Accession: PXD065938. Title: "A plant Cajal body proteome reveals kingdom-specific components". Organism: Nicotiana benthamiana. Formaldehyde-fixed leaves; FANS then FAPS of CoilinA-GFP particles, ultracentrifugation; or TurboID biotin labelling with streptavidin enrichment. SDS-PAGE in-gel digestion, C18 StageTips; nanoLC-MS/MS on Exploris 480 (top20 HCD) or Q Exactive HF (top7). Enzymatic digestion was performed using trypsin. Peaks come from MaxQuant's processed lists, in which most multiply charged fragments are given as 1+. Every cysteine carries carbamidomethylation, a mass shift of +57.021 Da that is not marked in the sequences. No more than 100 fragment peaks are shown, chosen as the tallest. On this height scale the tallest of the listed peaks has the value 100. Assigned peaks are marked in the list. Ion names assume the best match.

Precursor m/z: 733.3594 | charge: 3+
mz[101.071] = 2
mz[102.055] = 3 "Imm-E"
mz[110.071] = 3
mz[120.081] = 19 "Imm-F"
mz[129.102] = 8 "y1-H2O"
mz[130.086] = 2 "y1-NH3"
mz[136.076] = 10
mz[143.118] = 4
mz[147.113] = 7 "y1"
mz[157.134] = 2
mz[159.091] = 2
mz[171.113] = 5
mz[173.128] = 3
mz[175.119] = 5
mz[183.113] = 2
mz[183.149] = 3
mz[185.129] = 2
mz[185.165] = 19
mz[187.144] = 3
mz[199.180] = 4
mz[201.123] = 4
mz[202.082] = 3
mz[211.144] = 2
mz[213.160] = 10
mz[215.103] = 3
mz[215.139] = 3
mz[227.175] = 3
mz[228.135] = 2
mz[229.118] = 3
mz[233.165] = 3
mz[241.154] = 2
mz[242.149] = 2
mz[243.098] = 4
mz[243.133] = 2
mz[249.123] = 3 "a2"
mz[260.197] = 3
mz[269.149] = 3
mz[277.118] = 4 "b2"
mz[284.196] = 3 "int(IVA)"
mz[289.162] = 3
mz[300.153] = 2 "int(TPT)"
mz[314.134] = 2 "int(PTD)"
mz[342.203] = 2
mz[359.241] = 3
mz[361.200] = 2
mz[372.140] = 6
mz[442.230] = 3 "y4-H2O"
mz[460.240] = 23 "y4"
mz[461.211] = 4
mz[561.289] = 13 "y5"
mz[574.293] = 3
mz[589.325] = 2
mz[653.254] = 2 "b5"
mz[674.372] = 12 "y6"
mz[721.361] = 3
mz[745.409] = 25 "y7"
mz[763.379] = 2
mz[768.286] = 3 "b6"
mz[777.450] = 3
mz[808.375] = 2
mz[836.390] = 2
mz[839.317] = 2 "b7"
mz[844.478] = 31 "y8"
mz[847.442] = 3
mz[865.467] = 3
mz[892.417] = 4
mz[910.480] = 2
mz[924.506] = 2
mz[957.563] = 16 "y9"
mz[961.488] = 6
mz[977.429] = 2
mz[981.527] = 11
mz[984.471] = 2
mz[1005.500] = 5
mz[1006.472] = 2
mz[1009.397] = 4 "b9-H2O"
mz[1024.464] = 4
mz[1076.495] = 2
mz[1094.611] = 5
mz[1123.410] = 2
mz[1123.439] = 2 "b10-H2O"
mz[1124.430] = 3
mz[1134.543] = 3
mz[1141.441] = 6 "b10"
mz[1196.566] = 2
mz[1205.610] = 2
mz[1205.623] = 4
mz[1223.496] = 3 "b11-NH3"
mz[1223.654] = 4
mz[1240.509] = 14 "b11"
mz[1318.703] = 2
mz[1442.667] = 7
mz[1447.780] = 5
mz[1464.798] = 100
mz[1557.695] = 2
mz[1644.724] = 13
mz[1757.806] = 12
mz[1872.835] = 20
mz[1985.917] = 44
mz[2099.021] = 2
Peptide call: FEDNFDATSNVIVAITPTDK as its M+1 isotope
How sure: probable
Modified residues: none | Backbone bonds with an ion: 12 of 19 | Neutral mass: 2197.056 Da (M+1 peak)
Another precursor seems to contribute: VILDLSDFYNDREGSDLAR/3 at m/z 733.36, with y1 at 175.119 | b2 at 213.160 | y3 at 359.241 | y12 at 1442.667 | y13 at 1557.695 | y14 at 1644.724 | y15 at 1757.806 | y16 at 1872.835 | y17 at 1985.917